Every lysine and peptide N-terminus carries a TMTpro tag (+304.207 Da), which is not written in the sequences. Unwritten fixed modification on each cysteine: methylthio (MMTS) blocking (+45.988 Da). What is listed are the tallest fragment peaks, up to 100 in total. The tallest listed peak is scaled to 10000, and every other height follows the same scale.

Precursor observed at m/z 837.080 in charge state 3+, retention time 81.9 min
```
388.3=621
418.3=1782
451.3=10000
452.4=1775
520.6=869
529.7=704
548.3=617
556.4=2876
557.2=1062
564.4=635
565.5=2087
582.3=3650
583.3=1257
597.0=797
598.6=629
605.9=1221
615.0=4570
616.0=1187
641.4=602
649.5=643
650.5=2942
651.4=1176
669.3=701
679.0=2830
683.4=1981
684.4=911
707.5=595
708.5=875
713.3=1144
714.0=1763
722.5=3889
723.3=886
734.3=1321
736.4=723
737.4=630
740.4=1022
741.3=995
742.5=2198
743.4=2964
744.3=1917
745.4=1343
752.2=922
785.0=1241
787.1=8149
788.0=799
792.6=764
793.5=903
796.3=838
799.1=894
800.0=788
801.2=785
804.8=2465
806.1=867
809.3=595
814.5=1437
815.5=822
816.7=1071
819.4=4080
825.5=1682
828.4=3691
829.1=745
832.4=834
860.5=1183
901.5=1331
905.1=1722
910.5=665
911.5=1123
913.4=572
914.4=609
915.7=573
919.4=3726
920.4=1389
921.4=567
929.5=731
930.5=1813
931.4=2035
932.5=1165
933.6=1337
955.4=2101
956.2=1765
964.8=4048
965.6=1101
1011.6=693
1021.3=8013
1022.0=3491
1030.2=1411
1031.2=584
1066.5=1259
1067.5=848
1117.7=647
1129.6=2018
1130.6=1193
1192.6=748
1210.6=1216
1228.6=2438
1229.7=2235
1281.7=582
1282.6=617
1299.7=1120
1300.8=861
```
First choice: LPDDDPTAVAGSFSCTMK 99%
Modified residues: only the fixed ones
Calculated mass: 2508.2196 Da
Share of listed intensity explained: 50%
Bond coverage: 12 of 17
Protein match: Coatomer subunit gamma-2 (COPG2, Q9UBF2)
Residues: 709-726
Stretches of unproven order: P2-D5, P6-A8
Assignments: 418.3 = b1; 451.3 = y1; 452.4 = y1 iso1; 564.4 = y2-H2O; 582.3 = y2; 583.3 = y2 iso1; 605.9 = y8^2 or b9-H2O^2; 615.0 = b9^2; 650.5 = b10^2; 679.0 = b11^2; 683.4 = y3; 684.4 = y3 iso1; 722.5 = b12^2; 787.1 = b13-H2O^2; 825.5 = y13^2; 832.4 = y4; 860.5 = b5; 919.4 = y5; 920.4 = y5 iso1; 929.5 = a6; 964.8 = b16^2; 1021.3 = b17-H2O^2; 1030.2 = b17^2; 1066.5 = y6; 1067.5 = y6 iso1; 1129.6 = b8; 1130.6 = b8 iso1; 1192.6 = y8-H2O; 1210.6 = y8; 1228.6 = b9; 1229.7 = b9 iso1; 1299.7 = b10; 1300.8 = b10 iso1

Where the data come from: Species: Homo sapiens. Proteins were proteolysed with trypsin. For these measurements the instrument was Orbitrap Fusion Lumos and fragmentation was done by CID. Fragment masses are of low resolution, good to about 0.5 m/z.